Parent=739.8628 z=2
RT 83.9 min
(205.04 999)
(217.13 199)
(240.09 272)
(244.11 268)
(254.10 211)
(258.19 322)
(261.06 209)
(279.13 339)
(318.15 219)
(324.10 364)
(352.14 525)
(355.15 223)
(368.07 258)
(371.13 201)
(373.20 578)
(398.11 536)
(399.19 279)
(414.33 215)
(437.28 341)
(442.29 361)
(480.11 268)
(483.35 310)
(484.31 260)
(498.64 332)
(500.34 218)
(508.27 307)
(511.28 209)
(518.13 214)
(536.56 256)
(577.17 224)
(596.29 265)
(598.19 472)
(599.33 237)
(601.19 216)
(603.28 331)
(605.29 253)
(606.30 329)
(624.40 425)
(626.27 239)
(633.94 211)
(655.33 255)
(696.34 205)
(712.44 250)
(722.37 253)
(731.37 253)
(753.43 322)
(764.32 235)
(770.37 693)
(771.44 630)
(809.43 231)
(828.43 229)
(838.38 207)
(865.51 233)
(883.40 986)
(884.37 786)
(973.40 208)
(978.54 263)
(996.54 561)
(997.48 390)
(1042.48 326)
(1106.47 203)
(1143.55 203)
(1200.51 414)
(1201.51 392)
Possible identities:
- VASDPGAGDILM[+15.9949]GFL (prob. 99%)
Elemental formula: C65H103N15O22S
Theoretical neutral mass: 1477.7123 Da
Error: -0.8 ppm
Explained intensity: 39%
Cleavages seen: 9 of 14
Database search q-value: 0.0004
Fragment ions: 240.09 = b3-H2O, 258.19 = b3, 279.13 = y2, 318.15 = y3-H2O, 355.15 = b4-H2O, 373.20 = b4, 442.29 = a5, 483.35 = y4, 596.29 = y5, 598.19 = b7, 599.33 = b7 isotope, 655.33 = b8, 770.37 = b9, 865.51 = b10-H2O, 883.40 = b10, 978.54 = b11-H2O, 996.54 = b11, 997.48 = b11 isotope, 1106.47 = y11, 1143.55 = b12, 1200.51 = b13, 1201.51 = b13 isotope

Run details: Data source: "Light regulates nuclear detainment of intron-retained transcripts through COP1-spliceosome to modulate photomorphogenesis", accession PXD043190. The sample derives from Arabidopsis thaliana. Conditions of this sample: genotype: DCS6 overexpression (YFP tag); treatment: immunoprecipitation bait DCS6 (YFP tag). Digestion protease: trypsin. The fragmentation method was HCD, and the measurements were made on Orbitrap Fusion. Fragment m/z values are accurate only to about 0.5.